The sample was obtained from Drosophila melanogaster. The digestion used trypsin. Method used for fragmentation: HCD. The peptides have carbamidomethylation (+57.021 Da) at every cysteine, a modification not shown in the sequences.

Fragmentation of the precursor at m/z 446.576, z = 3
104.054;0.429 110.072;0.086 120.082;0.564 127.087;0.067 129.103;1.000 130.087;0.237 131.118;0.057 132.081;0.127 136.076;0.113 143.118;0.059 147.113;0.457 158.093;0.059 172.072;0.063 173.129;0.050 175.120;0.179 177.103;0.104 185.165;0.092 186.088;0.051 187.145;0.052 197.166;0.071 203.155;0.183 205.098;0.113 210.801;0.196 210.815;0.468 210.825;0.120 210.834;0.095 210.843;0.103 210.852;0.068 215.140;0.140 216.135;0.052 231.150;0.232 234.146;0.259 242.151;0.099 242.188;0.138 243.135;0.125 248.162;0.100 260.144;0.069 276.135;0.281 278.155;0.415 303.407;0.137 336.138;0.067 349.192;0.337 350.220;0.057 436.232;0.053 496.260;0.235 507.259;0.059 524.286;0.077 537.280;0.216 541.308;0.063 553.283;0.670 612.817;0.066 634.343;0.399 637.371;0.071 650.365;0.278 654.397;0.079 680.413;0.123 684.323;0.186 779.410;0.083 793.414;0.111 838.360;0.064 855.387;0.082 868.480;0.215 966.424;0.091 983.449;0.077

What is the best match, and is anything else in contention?
IKIQGNMGFAMK
Estimated probability: 99%

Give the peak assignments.
y_1 = 147.113; y_2 = 278.155; y_3 = 349.192; y_4 = 496.260; y_5 = 553.283; y_6 = 684.323; y_8 = 855.387; y_9 = 983.449; y_11^2 = 612.817; b_2 = 242.188; b_6 = 654.397; y_1-18 = 129.103; y_1-17 = 130.087; y_2-18 = 260.144; y_8-17 = 838.360; y_9-17 = 966.424; b_6-17 = 637.371; internal-GFA = 276.135; internal-MGF = 336.138; immonium M = 104.054; immonium F = 120.082

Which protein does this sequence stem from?
Sterol carrier protein 2 (ScpX, Q9VJ43), residues 514 to 525.